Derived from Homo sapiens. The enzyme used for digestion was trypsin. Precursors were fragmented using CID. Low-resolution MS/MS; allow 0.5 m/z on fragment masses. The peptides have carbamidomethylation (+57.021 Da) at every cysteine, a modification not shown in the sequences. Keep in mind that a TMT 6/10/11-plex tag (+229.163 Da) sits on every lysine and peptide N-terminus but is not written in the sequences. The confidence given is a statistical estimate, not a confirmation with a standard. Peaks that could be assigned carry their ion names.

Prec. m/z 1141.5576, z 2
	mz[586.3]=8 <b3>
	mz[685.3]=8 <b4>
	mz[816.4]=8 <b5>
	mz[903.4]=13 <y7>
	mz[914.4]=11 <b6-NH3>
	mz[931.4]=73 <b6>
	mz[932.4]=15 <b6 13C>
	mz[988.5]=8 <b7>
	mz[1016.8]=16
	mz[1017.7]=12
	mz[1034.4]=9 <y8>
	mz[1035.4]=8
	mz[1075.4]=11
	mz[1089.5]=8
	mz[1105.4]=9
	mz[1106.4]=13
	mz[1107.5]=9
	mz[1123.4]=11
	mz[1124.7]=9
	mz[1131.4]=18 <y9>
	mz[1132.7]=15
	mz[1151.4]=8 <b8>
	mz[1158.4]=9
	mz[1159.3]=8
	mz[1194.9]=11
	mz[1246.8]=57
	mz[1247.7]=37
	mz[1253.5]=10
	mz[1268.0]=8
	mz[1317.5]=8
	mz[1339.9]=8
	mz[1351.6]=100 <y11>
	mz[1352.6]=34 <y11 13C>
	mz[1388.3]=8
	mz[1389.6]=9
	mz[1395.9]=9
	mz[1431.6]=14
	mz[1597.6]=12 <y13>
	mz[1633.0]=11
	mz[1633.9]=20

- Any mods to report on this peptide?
  Negative.

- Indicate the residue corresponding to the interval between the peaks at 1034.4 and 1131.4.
  Subtraction gives 97.0, which matches the residue mass of proline (P) (97.1).

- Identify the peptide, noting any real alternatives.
  NNQVMDGYPMPIGQFWR, probability 0.99

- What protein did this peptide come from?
  Matrix metalloproteinase-14 (MMP14, P50281), residues 346 to 362.

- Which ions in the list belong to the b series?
  b3, b4, b5, b6, b7 and b8.